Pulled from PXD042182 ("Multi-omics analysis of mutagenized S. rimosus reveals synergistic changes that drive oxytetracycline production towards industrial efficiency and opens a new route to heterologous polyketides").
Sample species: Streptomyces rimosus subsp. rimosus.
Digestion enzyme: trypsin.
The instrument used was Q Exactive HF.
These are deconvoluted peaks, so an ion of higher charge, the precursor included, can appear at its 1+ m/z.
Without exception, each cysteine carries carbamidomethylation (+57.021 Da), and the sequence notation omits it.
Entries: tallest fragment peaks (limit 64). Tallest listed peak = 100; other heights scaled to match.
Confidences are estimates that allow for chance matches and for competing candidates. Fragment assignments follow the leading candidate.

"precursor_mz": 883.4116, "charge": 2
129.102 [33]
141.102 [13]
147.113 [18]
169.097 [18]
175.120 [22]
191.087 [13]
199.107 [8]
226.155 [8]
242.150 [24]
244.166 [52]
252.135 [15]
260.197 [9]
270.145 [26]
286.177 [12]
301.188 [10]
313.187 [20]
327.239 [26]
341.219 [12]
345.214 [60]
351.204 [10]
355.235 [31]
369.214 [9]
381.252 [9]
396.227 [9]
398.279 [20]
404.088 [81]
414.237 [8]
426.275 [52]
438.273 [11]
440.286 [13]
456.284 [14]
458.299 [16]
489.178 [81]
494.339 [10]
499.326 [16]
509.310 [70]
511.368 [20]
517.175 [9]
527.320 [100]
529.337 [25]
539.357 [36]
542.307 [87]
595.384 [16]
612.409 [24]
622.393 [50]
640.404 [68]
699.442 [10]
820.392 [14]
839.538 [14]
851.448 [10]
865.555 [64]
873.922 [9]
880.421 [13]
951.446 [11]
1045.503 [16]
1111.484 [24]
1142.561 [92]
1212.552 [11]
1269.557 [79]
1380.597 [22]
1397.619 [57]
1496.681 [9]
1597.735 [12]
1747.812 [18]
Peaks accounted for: [(141.102, "a2"), (169.097, "b2"), (175.120, "y1"), (242.150, "a3"), (252.135, "b3-H2O"), (270.145, "b3"), (341.219, "a4"), (351.204, "b4-H2O"), (369.214, "b4"), (880.421, "y7"), (951.446, "y8"), (1111.484, "y9"), (1269.557, "y11"), (1380.597, "y12-NH3"), (1397.619, "y12"), (1496.681, "y13"), (1597.735, "y14")]
Sequence: APTVQGTCASEFENVR
Match confidence: high
Other candidates: -
Mods: only the fixed ones
Molecular formula: C73H116N22O27S
Theoretical neutral mass: 1764.8101 Da
Precursor error: -0.8 ppm
Bonds covered: 8 of 15
From protein: Beta-lactamase (ampC, A0ABY3Z5A0)
Position in protein: 2-17
Protein's organism: Streptomyces rimosus
Observed mass: 1764.809 Da